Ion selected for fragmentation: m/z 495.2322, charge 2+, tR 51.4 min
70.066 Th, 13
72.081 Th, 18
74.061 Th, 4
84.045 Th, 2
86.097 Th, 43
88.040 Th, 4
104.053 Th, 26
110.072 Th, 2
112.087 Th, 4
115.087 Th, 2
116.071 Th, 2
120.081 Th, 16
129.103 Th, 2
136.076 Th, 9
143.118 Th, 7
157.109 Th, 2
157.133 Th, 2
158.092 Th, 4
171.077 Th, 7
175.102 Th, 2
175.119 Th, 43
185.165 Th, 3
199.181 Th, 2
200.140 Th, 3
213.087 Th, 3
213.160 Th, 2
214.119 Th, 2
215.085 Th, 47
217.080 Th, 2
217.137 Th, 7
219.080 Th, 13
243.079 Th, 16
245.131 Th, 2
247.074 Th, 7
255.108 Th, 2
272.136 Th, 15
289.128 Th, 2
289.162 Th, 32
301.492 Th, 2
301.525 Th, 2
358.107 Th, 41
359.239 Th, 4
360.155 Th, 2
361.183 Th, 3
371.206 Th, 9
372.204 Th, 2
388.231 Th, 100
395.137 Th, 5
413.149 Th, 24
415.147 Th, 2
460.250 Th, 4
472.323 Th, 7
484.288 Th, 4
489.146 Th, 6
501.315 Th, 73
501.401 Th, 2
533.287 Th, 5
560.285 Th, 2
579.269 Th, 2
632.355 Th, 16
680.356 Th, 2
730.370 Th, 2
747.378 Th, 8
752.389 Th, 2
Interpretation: C[+39.9949]VDMIVNR
Match probability: 0.75
Precursor neutral mass: 988.450 Da
Assignments: y3 (388.231); y4 (501.315); a2 (215.085); y1 (175.119); imm. L/I (86.097); b3 (358.107); y2 (289.162); imm. M (104.053); imm. V (72.081); b2 (243.079); y5 (632.355); y2-NH3 (272.136); int. DM-CO (219.080); y3-NH3 (371.206); y6 (747.378); int. DM (247.074); int. MI-CO (217.137); b4 (489.146); imm. R-NH3 (112.087); imm. D (88.040); y1-NH3 (158.092); y4-NH3 (484.288); int. IV-CO (185.165); y1-H2O (157.109); int. IV (213.160); int. VN (214.119); int. MI (245.131)

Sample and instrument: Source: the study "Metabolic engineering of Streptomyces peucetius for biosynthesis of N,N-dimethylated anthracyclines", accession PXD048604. Sample organism: Streptomyces peucetius subsp. caesius. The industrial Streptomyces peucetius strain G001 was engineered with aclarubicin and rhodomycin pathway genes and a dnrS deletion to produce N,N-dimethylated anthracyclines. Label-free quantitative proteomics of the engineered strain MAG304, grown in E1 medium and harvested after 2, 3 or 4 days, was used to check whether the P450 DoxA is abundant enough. The protease used was trypsin. The instrument in this experiment was Q Exactive HF; ions were fragmented by HCD.